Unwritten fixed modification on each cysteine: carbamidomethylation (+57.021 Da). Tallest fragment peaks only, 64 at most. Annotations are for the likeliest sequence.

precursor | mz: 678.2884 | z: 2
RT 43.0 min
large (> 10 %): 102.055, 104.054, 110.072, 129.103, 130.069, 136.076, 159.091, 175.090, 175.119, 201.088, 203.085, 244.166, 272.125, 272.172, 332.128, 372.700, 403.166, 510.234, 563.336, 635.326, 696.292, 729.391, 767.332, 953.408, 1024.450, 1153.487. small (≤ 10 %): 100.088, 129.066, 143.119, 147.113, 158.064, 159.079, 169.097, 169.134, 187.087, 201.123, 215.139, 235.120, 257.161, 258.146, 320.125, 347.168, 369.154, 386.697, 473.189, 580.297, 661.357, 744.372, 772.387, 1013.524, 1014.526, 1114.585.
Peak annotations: 175.119 (y1 +R), 347.168 (y3 +GD), 510.234 (y4 +Y), 696.292 (y6 +GE), 767.332 (y7 +A), 953.408 (y8 +W), 1024.450 (y9 +A), 1153.487 (y10 +E), 203.085 (b2 +MA), 332.128 (b3 +E), 403.166 (b4 +A), 175.090 (a2), 129.066 (internal AG), 201.088 (internal AE), 272.125 (internal AEA), 102.055 (imm. E), 104.054 (imm. M), 136.076 (imm. Y), 159.091 (imm. W)
Candidate sequences:
  MAEAWAGEYGDR [99%]
Modifications: none | Chemical formula: C58H82N16O20S | Mass error: +0.8 ppm | Explained intensity: 66% | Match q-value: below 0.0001 | Measured neutral mass: 1354.562 Da

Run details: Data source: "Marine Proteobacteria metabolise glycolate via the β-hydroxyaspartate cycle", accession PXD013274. The sample under study is from Paracoccus denitrificans PD1222. The study asks how marine Proteobacteria assimilate glyoxylate derived from glycolate, and proposes the β-hydroxyaspartate cycle. The proteome of Paracoccus denitrificans grown on glycolate was compared with growth on succinate, with four replicate cultures per carbon source. Sample details: strain: PD1222; material: cells; time: mid-exponential phase; extract: SDS lysate, tryptic peptides (SP3). The sample was digested using trypsin. The experiment used Q Exactive as its mass spectrometer.